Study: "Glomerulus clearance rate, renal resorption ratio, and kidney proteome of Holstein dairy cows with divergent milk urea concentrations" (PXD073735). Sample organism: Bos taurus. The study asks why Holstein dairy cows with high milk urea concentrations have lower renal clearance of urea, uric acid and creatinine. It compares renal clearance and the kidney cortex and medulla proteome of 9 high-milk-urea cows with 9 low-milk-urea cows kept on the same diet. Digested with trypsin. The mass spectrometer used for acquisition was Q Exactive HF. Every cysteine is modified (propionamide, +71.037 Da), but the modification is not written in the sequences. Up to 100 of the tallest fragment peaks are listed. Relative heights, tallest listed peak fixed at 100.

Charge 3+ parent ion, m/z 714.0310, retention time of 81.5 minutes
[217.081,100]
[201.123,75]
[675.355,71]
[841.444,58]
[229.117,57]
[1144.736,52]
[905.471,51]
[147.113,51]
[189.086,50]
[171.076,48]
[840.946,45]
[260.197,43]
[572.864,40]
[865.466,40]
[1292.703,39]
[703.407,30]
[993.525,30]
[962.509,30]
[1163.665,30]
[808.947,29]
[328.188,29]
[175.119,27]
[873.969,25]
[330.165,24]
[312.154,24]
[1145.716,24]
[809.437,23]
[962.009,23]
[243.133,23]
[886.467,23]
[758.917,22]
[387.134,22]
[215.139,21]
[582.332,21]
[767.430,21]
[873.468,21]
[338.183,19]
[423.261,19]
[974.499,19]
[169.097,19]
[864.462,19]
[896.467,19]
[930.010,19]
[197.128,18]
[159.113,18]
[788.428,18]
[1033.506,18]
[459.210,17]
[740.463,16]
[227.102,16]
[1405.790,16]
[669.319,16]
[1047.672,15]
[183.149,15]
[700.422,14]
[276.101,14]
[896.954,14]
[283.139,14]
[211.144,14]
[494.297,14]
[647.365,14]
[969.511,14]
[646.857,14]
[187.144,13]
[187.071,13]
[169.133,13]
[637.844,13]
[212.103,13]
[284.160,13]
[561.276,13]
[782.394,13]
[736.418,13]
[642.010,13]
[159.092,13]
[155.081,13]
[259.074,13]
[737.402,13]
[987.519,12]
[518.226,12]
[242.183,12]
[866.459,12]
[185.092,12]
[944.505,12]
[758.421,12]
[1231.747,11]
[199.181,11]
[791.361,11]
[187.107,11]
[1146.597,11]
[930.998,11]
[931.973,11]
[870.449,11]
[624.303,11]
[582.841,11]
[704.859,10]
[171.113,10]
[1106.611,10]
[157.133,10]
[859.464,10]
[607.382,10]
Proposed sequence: TDLEM[Oxidation]QIEGLKEELAYLK as its M+1 isotope (0.90)
Chemical formula: C94H155N21O33S | Monoisotopic mass: 2138.0817 Da | Explained intensity: 44% | Backbone bonds with an ion: 14 of 17 | Observed mass: 2139.071 Da (M+1 peak)
Fragment matches: 147.113 (y1) | 189.086 (a2) | 217.081 (b2) | 260.197 (y2) | 312.154 (b3-H2O) | 330.165 (b3) | 423.261 (y3) | 459.210 (b4) | 494.297 (y4) | 518.226 (LEM[Oxidation]Q internal) | 582.332 (y10²⁺) | 607.382 (y5) | 646.857 (y11²⁺) | 647.365 (y11²⁺ iso1) | 703.407 (y12²⁺) | 736.418 (y6) | 758.421 (y13-H2O²⁺) | 758.917 (y13-NH3²⁺) | 767.430 (y13²⁺) | 808.947 (y14-CH4SO²⁺) | 840.946 (y14²⁺) | 841.444 (y14²⁺ iso1) | 865.466 (y7) | 873.468 (y15-CH4SO²⁺) | 873.969 (y15-CH4SO²⁺ iso1) | 896.467 (y15-H2O²⁺) | 896.954 (y15-NH3²⁺) | 905.471 (y15²⁺) | 930.010 (y16-CH4SO²⁺) | 962.009 (y16²⁺) | 962.509 (y16²⁺ iso1) | 1163.665 (y10) | 1292.703 (y11) | 1405.790 (y12)